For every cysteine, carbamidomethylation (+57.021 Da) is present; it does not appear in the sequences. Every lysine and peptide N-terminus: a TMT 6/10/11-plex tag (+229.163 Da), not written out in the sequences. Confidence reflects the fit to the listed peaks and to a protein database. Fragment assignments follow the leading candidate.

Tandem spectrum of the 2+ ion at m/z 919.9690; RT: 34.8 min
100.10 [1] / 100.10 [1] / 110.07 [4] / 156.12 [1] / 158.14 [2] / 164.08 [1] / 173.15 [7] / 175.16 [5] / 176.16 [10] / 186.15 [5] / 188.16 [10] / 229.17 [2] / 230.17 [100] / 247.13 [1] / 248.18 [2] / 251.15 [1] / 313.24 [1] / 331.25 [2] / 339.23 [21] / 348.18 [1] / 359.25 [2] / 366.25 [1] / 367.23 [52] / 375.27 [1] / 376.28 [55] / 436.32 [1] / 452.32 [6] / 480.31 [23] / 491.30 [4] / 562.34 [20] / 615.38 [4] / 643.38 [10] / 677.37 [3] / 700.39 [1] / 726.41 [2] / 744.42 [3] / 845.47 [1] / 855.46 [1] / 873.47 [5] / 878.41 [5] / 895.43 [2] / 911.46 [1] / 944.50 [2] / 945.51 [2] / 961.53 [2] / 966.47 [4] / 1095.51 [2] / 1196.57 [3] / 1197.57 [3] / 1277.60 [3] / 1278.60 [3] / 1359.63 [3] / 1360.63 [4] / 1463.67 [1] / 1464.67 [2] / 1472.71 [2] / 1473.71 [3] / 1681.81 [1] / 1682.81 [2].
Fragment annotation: 376.28 y1+ | 491.30 y2+ | 562.34 y3+ | 677.37 y4+ | 895.43 y5+ | 966.47 y6+ | 1095.51 y7+ | 1196.57 y8+ | 1359.63 y9+ | 1472.71 y10+ | 367.23 b1+ | 480.31 b2+ | 643.38 b3+ | 744.42 b4+ | 873.47 b5+ | 944.50 b6+ | 1277.60 b8+ | 1463.67 b10+ | 359.25 y1-NH3+ | 878.41 y5-NH3+ | 726.41 b4-H2O+ | 855.46 b5-H2O+ | 339.23 a1+ | 452.32 a2+ | 615.38 a3+ | 845.47 a5+ | 911.46 precursor-NH3++ | 110.07 immonium H | 230.17 whole tag | 945.51 b6+ M+1 | 1197.57 y8+ M+1 | 1278.60 b8+ M+1 | 1360.63 y9+ M+1 | 1464.67 b10+ M+1 | 1473.71 y10+ M+1
Proposed sequence: HLYTEAW[Dioxidation]DADK (prob. 90%)
Modified residues: dioxidation on W7 | Calculated mass: 1837.9252 Da | Mass error: -1.0 ppm | Cleavages seen: 10 of 10 | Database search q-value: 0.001 | Protein: Nebulin (Neb, A0A571BF58) | Residues: 3931-3941 | Species: Mus musculus | Measured neutral mass: 1837.923 Da | Stretches of unproven order: none

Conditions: Species: Mus musculus. Experimental condition: strain: C57BL/6 background; material: tibialis anterior muscle; health: mixed: healthy and Duchenne muscular dystrophy models; time: 16 weeks of age; multiplexed genotypes: wild type, mdx, mdx52 (3 mice each); fraction: IEF fraction 59. Protease for the digest: trypsin. Measured on Q Exactive (HCD).